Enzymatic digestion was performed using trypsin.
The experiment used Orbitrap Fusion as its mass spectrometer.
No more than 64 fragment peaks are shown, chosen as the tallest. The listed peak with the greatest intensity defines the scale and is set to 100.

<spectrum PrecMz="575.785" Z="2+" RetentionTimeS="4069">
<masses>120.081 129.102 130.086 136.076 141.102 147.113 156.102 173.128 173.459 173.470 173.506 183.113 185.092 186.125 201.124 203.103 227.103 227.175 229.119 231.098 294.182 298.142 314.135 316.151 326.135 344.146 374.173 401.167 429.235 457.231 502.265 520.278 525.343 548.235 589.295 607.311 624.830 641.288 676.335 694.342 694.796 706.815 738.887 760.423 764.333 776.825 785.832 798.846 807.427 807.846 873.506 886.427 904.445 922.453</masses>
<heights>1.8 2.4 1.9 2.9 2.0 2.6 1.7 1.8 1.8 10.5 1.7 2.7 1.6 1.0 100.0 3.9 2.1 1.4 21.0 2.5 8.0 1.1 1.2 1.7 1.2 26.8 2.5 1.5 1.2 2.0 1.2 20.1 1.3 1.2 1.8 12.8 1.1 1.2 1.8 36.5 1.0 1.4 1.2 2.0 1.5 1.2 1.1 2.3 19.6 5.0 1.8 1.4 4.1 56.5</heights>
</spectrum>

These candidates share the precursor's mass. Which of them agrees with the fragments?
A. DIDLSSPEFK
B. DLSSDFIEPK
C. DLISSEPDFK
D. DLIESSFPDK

Final answer: A, DIDLSSPEFK. Matched b and y ions stand at 10 for A, 4 for B, 5 for C and 3 for D.

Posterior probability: 99%
Explained peaks:
147.11: y1
294.18: y2
520.28: y4
607.31: y5
694.34: y6
807.43: y7
922.45: y8
229.12: b2
344.15: b3
457.23: b4
129.10: y1-H2O
130.09: y1-NH3
502.27: y4-H2O
589.30: y5-H2O
676.34: y6-H2O
904.45: y8-H2O
326.14: b3-H2O
201.12: a2
316.15: a3
429.24: a4
185.09: int SP
227.10: int PE
314.14: int SPE
374.17: int PEF
401.17: int SSPE
120.08: imm. F